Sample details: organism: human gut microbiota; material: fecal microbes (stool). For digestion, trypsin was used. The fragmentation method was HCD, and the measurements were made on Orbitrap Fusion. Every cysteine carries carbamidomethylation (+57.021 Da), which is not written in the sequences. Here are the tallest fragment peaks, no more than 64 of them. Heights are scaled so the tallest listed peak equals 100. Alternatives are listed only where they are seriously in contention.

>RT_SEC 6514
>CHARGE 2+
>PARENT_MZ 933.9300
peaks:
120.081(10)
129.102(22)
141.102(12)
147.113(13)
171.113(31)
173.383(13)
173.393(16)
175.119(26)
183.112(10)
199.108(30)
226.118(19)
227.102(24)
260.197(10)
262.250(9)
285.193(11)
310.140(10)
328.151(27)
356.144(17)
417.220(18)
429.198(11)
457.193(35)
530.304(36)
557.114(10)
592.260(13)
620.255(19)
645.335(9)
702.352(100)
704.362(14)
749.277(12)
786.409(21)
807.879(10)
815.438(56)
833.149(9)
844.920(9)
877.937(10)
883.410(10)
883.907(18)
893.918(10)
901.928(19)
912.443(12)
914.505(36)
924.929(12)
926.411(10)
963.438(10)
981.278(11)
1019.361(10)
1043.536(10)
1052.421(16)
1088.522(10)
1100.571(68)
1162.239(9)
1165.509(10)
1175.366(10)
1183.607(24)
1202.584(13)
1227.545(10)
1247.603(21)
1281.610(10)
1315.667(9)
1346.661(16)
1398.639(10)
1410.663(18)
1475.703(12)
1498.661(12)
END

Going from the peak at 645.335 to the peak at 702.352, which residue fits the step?
The peaks are 57.017 apart, matching glycine (G) with residue mass 57.021.

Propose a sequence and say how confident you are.
TPEEYM[Oxidation]GEVIGDLNQR
Estimated confidence: secure

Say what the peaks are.
y6+ (702.352), y10+ (1100.571), y7+ (815.438), y8+ (914.505), y4+ (530.304), b4+ (457.193), a2+ (171.113), b2+ (199.108), b3+ (328.151), y1+ (175.119), internal PE (227.102), y11-CH4SO+ (1183.607), y11+ (1247.603), precursor-CH4SO++ (901.928), b5+ (620.255), y3+ (417.220), y15++ M+1 (883.907), y12+ (1410.663), internal PEE (356.144), b9+ (1052.421), y12-CH4SO+ (1346.661), a5+ (592.260), y13-CH4SO+ (1475.703), b6-H2O+ (749.277), precursor-H2O++ (924.929), a4+ (429.198), b3-H2O+ (310.140), y15++ (883.410), b10+ (1165.509), y5+ (645.335)